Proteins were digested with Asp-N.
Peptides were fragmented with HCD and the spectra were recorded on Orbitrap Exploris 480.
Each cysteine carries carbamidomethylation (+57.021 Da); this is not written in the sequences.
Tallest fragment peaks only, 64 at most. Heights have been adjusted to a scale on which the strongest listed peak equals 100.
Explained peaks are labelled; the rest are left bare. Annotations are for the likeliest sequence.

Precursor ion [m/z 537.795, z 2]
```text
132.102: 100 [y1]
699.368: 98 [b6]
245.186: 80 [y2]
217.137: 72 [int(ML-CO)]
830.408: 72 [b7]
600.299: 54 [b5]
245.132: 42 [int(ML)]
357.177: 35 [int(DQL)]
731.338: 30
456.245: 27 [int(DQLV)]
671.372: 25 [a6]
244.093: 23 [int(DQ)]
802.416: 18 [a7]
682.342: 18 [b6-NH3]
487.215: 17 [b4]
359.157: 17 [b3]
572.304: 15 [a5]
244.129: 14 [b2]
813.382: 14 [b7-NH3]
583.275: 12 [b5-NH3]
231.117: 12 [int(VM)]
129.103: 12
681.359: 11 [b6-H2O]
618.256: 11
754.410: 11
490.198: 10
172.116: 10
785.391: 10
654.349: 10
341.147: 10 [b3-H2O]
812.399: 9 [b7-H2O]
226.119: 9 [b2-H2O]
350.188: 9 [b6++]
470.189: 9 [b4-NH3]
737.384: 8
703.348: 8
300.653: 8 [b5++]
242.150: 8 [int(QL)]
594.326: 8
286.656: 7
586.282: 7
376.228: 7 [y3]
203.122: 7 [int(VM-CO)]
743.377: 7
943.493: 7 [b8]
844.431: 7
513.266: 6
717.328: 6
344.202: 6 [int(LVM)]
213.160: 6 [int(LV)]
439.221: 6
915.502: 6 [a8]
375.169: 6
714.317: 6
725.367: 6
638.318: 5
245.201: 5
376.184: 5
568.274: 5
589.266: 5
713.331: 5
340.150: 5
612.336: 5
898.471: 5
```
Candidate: DKDQLVMLL
Certainty: 98%
Also possible: nothing close
Modifications: none; Bond coverage: 7 of 8; Observed mass: 1073.575 Da